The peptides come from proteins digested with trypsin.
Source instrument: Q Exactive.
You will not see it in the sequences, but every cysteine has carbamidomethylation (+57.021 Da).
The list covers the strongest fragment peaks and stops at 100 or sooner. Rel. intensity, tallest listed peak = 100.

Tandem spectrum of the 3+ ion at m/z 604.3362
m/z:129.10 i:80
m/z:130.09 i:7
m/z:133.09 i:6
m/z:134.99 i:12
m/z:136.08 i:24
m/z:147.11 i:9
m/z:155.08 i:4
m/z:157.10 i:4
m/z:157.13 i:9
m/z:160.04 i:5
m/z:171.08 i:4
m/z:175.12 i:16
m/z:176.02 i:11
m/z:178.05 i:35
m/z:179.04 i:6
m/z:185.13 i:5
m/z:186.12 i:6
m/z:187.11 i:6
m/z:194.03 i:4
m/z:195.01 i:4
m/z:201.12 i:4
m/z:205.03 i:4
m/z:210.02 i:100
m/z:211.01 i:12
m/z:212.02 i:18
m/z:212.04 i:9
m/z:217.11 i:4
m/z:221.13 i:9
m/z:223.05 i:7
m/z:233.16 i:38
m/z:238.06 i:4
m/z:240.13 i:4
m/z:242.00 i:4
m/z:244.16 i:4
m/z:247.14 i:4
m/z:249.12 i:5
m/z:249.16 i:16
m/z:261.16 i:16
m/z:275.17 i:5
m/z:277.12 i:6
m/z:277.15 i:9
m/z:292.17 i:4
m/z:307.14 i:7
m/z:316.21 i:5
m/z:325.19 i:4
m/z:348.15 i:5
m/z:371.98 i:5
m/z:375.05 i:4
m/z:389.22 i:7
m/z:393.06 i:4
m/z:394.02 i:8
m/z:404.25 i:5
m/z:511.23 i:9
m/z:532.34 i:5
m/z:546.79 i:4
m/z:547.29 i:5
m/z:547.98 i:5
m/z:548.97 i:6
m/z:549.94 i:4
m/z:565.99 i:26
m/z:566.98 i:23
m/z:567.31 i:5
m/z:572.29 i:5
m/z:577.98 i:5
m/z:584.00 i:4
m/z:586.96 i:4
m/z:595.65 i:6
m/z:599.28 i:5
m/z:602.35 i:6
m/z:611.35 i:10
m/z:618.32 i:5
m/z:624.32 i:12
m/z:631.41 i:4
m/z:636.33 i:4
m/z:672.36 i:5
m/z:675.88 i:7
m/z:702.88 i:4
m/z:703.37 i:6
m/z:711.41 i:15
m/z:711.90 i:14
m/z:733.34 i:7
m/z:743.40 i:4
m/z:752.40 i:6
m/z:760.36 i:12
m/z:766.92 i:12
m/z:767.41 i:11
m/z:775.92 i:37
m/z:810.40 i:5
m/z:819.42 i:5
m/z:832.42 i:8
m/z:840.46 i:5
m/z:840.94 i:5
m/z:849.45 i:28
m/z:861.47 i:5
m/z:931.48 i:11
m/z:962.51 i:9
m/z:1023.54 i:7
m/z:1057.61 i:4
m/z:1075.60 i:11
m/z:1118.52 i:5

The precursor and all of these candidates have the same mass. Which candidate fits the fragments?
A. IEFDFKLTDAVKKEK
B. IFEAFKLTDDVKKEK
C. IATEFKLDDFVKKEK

B, sequence IFEAFKLTDDVKKEK. Ion matches (b and y): 7 for A, 14 for B and 7 for C.

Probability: 0.99
Marked peaks:
- 147.11: y1
- 404.25: y3
- 532.34: y4
- 631.41: y5
- 316.21: y5^2
- 861.47: y7
- 962.51: y8
- 1075.60: y9
- 602.35: y10^2
- 675.88: y11^2
- 711.41: y12^2
- 775.92: y13^2
- 849.45: y14^2
- 261.16: b2
- 129.10: y1-H2O
- 130.09: y1-NH3
- 702.88: y12-NH3^2
- 766.92: y13-H2O^2
- 767.41: y13-NH3^2
- 840.46: y14-H2O^2
- 840.94: y14-NH3^2
- 233.16: a2
- 348.15: int(FEA)